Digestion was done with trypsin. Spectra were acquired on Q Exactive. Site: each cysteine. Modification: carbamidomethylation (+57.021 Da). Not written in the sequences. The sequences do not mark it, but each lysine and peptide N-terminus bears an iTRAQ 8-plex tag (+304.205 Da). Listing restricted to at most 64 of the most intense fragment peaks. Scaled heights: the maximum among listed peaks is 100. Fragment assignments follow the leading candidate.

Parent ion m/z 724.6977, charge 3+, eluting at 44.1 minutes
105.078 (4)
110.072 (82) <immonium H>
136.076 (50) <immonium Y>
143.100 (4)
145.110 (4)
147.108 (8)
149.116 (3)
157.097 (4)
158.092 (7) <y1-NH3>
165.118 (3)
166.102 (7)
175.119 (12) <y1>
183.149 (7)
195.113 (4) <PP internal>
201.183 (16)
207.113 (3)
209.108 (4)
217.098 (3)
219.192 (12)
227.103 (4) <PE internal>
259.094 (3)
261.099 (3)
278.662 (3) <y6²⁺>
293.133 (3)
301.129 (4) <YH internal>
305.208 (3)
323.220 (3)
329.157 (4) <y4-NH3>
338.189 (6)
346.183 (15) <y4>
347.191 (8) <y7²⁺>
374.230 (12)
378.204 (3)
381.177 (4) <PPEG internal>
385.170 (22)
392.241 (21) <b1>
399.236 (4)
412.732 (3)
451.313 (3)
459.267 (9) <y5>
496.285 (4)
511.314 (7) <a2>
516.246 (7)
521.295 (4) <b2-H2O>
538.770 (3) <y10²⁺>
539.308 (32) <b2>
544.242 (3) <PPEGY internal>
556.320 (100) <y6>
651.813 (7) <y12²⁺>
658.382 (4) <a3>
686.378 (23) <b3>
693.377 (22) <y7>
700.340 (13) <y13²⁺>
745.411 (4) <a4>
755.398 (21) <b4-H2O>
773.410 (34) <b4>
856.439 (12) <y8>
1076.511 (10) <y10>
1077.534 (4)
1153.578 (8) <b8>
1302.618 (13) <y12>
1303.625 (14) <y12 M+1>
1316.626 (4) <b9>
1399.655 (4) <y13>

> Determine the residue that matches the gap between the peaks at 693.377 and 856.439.
Observed difference: 163.062. Matching residue: tyrosine (Y). Residue mass: 163.063.

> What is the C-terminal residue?
R (arginine).

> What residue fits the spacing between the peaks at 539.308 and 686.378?
A residue mass of 147.068, that of phenylalanine (F), matches the observed gap of 147.070.

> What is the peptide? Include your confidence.
SFFSPPEGYYHPLGGGR
Conf.: high, 99%
Not ruled out: none found

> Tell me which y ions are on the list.
y1, y4, y5, y6, y7, y8, y10, y12 and y13.

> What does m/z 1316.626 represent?
That peak, m/z 1316.626, is b9: the first 9 residues (SFFSPPEGY), charge 1+.

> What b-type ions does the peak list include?
b1, b2, b3, b4, b8 and b9.

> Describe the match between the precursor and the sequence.
Calc. m/z 724.6987, error -1.4 ppm.